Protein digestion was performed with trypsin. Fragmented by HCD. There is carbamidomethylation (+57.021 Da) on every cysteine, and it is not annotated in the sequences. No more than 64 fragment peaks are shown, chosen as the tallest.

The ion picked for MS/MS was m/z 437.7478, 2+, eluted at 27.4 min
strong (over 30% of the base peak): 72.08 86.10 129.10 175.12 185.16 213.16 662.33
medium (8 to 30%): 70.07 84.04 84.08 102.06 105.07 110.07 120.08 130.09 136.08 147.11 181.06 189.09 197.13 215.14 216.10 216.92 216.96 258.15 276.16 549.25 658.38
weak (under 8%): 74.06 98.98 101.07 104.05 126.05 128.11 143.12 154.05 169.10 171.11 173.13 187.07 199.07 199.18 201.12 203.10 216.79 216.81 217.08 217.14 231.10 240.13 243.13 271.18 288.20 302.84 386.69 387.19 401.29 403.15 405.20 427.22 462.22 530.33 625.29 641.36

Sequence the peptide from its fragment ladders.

Precursor neutral mass is 873.481 Da (m/z 437.7478, charge state 2+).

y series | from C-terminus | start H2O + H+ (19.018):
y1 147.11: +128.09 = K
y2 276.16: +129.05 = E
y3 405.20: +129.04 = E
y4 462.22: +57.02 = G
y5 549.25: +87.03 = S
y6 662.33: +113.08 = L/I
Spacing between the final y ion and MH+: 212.16 = a gap that may be L/I + V (this step gives no order)

What the steps support is <212.16>LSGEEK; they leave the rest open. L is written for L/I.

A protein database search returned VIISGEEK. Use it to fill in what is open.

VI accounts for the 212.16 gap (calc. 212.152).
Total: 873.481 Da calculated, 873.481 Da from the precursor.

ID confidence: near certain, 99%
Ion assignments: [(185.16, "a2"), (86.10, "immonium L/I"), (129.10, "y1-H2O"), (662.33, "y6"), (72.08, "immonium V"), (213.16, "b2"), (84.08, "immonium K-NH3"), (147.11, "y1"), (549.25, "y5"), (276.16, "y2"), (130.09, "y1-NH3"), (258.15, "y2-H2O"), (102.06, "immonium E"), (84.04, "immonium E-H2O"), (201.12, "internal-IS"), (387.19, "y3-H2O"), (462.22, "y4"), (403.15, "internal-SGEE"), (173.13, "internal-IS-CO"), (405.20, "y3"), (187.07, "internal-GE")]